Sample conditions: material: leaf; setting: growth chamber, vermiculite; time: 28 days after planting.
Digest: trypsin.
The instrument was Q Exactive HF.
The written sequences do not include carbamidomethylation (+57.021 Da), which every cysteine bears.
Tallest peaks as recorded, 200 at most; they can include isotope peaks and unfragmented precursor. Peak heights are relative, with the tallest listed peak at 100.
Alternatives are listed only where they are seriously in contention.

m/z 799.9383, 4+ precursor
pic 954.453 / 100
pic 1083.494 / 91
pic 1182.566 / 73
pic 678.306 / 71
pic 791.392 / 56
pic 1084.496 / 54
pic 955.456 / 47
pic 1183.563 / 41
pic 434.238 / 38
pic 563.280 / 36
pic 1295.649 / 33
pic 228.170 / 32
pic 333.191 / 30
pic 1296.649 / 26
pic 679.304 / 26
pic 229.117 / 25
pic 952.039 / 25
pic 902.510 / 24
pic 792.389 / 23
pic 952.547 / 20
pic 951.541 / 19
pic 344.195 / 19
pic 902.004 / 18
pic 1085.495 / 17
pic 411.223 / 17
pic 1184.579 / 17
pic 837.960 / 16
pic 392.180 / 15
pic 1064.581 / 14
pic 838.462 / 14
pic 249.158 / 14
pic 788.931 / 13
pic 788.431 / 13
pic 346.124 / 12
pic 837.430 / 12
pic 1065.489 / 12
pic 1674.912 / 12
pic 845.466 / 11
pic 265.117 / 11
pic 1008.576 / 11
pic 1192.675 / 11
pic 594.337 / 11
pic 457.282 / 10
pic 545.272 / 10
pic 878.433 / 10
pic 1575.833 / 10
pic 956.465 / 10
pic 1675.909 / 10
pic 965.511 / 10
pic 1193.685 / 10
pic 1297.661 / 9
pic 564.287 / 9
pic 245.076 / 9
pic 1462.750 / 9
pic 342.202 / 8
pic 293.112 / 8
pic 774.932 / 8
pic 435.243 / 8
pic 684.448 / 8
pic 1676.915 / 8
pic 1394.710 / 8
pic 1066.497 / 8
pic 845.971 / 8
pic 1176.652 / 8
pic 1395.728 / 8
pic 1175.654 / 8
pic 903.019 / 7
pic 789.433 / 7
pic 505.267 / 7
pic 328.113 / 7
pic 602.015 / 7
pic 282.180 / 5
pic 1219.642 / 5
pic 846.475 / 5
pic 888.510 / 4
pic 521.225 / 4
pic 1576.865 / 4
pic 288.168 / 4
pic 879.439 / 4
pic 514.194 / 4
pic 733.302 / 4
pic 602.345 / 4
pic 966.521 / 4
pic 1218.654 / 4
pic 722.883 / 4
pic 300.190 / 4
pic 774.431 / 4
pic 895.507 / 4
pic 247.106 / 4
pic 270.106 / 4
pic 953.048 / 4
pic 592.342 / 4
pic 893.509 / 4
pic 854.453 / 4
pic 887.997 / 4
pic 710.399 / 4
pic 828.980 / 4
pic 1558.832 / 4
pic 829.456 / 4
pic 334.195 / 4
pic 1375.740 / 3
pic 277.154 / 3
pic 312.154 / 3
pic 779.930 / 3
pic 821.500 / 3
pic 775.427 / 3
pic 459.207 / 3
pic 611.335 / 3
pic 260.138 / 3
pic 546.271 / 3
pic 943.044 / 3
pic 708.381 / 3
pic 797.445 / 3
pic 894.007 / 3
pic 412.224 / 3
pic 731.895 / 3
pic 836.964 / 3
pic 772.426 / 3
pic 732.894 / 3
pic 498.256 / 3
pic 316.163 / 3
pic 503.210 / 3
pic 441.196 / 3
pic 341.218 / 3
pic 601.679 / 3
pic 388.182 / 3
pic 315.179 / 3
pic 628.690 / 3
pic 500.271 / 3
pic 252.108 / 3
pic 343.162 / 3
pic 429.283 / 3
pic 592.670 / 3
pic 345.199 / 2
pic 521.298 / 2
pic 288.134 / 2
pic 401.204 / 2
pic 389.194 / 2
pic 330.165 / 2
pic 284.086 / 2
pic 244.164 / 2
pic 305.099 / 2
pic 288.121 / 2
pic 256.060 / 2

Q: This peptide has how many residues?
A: 27 residues in total.

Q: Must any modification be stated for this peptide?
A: No.

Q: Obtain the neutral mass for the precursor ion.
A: Taking the proton mass 1.00728 off the m/z and then multiplying by 4 gives 3195.724 Da.

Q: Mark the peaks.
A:
333.19,y2+
434.24,y3+
563.28,y4+
678.31,y5+
791.39,y6+
954.45,y7+
1083.49,y8+
1182.57,y9+
1295.65,y10+
1394.71,y11+
228.17,b2+
684.45,b6+
821.50,b7+
1064.58,b9+
1192.68,b10+
845.47,b15++
902.00,b16++
601.68,b16+++
951.54,b17++
315.18,y2-H2O+
316.16,y2-NH3+
545.27,y4-H2O+
1065.49,y8-H2O+
1175.65,b10-NH3+
229.12,int(VE)
245.08,int(DE)
249.16,int(YI-CO)
252.11,int(HN)
260.14,int(TW-CO)
265.12,int(EY-CO)
270.11,int(AES-H2O)
277.15,int(YI)
282.18,int(PIA)
288.12,int(AES)
288.13,int(TW)
293.11,int(EY)
300.19,int(SLV)
312.15,int(ESL-H2O)
328.11,int(DET-H2O)
330.17,int(ESL)
342.20,int(IVE)
344.20,int(PVF)
346.12,int(DET)
392.18,int(VEY)
401.20,int(IAES)
411.22,int(PIAE)
457.28,int(PVFI)
459.21,int(IDET)
498.26,int(PIAES)
505.27,int(IVEY)
521.23,int(EYID)
594.34,int(PVFIH)
611.34,int(PIAESL)
708.38,int(PVFIHN)
334.20,y2+ isotope
345.20,int(PVF) isotope
412.22,int(PIAE) isotope
435.24,y3+ isotope
546.27,y4-H2O+ isotope
564.29,y4+ isotope
679.30,y5+ isotope
792.39,y6+ isotope
845.97,b15++ isotope
846.48,b15++ 2nd isotope
902.51,b16++ isotope
903.02,b16++ 2nd isotope
952.04,b17++ isotope
952.55,b17++ 2nd isotope
953.05,b17++ 3rd isotope
955.46,y7+ isotope
956.47,y7+ 2nd isotope
1066.50,y8-H2O+ isotope
1084.50,y8+ isotope
1085.50,y8+ 2nd isotope
1176.65,b10-NH3+ isotope
1183.56,y9+ isotope
1193.69,b10+ isotope
1296.65,y10+ isotope
1297.66,y10+ 2nd isotope

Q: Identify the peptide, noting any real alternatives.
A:
1. KVPVFIHNEKPIAESLVIVEYIDETWK (99%)

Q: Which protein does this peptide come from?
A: glutathione transferase (LOC100808141, A0A0R0JE00), residues 60 to 86; it is shared, with other genes numbering 11.

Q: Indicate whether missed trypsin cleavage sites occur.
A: 1 skipped, after K1.

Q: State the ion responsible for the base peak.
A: What appears at m/z 954.453 is y7+, namely the last 7 residues (YIDETWK), charge 1+.